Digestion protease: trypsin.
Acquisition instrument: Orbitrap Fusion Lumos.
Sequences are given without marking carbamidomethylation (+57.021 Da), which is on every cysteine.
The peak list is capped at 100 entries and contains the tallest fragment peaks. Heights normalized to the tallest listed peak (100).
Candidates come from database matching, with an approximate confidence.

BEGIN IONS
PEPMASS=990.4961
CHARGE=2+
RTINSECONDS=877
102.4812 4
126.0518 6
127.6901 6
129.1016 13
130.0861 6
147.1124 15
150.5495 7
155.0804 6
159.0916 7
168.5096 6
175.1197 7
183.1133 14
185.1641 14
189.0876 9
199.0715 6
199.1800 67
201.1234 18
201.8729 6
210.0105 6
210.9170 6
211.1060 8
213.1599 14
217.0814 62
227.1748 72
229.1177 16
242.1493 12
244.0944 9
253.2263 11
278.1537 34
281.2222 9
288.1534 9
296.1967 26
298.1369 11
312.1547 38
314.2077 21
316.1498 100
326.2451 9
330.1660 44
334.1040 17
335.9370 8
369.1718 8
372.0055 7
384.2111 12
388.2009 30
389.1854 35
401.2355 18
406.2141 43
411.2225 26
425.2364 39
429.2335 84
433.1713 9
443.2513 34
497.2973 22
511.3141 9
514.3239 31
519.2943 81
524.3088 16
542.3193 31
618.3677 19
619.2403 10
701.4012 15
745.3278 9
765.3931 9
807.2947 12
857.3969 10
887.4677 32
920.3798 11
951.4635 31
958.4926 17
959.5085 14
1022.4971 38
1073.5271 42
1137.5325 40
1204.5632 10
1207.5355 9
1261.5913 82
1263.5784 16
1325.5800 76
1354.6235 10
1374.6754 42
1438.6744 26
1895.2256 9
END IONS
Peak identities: {"147.1124": "y1 +K", "278.1537": "y2 +M", "406.2141": "y3 +Q", "519.2943": "y4 +I", "618.3677": "y5 +V", "765.3931": "y6 +M[Oxidation]", "951.4635": "y8 +GE", "1022.4971": "y9 +A", "1137.5325": "y10 +D", "1325.5800": "y12 +GM", "1438.6744": "y13 +L", "227.1748": "b2 +IL", "314.2077": "b3 +S", "443.2513": "b4 +E", "542.3193": "b5 +V", "958.4926": "b9", "129.1016": "y1-H2O", "130.0861": "y1-NH3", "388.2009": "y3-H2O", "389.1854": "y3-NH3", "701.4012": "y6-CH4SO", "887.4677": "y8-CH4SO", "1073.5271": "y10-CH4SO", "1204.5632": "y11-CH4SO", "1261.5913": "y12-CH4SO", "1374.6754": "y13-CH4SO", "296.1967": "b3-H2O", "425.2364": "b4-H2O", "524.3088": "b5-H2O", "199.1800": "a2", "514.3239": "a5", "183.1133": "internal LS-H2O", "185.1641": "internal VL-CO", "189.0876": "internal SE-CO", "199.0715": "internal SE-H2O", "201.1234": "internal LS", "211.1060": "internal EV-H2O", "213.1599": "internal VL", "217.0814": "internal SE", "229.1177": "internal EV", "242.1493": "internal IQ", "244.0944": "internal DAG", "312.1547": "internal LSE-H2O", "316.1498": "internal SEV", "330.1660": "internal LSE", "334.1040": "internal GEM[Oxidation]", "429.2335": "internal LSEV"}
Best hit: ILSEVLGMDAGEM[Oxidation]VIQMK
Probability correct: 99%
Modified residues: oxidation on M13 | Intensity explained: 82% | Order not fixed by the main ion series: G7-M8, G11-E12